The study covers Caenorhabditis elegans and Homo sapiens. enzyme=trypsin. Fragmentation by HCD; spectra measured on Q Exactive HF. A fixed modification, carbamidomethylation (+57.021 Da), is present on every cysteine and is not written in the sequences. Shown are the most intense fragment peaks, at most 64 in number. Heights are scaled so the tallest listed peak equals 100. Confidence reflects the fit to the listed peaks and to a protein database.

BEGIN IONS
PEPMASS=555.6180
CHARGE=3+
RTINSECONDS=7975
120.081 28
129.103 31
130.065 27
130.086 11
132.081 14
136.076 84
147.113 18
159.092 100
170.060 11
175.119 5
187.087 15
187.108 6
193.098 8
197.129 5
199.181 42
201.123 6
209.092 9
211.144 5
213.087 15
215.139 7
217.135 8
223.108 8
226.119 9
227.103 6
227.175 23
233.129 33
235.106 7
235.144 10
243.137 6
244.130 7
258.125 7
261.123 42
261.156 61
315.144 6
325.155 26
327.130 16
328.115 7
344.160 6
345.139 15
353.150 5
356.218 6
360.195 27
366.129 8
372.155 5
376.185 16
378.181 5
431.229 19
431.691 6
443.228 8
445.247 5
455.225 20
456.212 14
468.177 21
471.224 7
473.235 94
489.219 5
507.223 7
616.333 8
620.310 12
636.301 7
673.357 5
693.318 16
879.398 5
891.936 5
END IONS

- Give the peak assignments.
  {"y1-H2O": 129.10, "y1-NH3": 130.09, "imm. Y": 136.08, "y1": 147.11, "imm. W": 159.09, "a2": 199.18, "int EP-H2O": 209.09, "int PN[+0.9840]": 213.09, "int EP": 227.10, "b2": 227.18, "int PY-CO": 233.13, "y2-NH3": 244.13, "int AW": 258.13, "int PY": 261.12, "y2": 261.16, "int AWG": 315.14, "int PN[+0.9840]N": 327.13, "b3": 356.22, "y3": 376.19, "int PYVA": 431.23, "y7-NH3++": 431.69, "y4-H2O": 455.23, "y4-NH3": 456.21, "y4": 473.24, "b5": 616.33, "y5": 636.30, "y6": 693.32, "y7": 879.40}

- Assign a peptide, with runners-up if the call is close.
  1) IIEPYVAWGYPN[+0.9840]NK: 95%
2) IIEPYVAWGYPNN[+0.9840]K: 5%